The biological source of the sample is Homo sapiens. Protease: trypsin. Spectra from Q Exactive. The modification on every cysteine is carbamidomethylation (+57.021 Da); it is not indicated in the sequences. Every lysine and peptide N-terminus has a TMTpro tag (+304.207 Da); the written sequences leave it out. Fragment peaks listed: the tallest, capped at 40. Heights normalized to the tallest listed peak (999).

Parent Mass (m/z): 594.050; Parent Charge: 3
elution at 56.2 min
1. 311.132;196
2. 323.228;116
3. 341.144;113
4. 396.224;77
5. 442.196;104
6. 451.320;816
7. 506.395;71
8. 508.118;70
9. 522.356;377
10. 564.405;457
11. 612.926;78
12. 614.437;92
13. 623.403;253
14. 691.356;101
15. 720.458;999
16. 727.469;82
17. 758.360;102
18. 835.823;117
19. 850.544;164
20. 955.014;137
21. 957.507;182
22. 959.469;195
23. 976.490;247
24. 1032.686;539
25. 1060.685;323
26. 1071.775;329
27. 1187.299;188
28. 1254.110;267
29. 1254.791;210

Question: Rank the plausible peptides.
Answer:
1. RIYIPLPTAK	0.99

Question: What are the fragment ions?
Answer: y1 = 451.32 | y2 = 522.36 | y3 = 623.40 | y4 = 720.46 | b4 = 850.54 | a6 = 1032.69 | b6 = 1060.69

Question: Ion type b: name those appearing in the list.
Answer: b4 and b6.